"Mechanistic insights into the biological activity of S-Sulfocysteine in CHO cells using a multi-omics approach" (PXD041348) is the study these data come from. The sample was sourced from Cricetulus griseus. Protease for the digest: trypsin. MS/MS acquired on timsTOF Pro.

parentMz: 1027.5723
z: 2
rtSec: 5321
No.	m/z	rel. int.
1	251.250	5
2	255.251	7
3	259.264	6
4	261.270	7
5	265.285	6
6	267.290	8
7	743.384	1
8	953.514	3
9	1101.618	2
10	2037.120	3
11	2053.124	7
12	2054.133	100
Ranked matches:
- [TMTpro]-QEQIQAVPIPNSQAAR [toss-up, 60%]
- anything else [toss-up, 40%]
Precursor neutral mass: 2053.130 Da
Annotation:
743.384,y7
953.514,y9
1101.618,b7
2054.133,precursor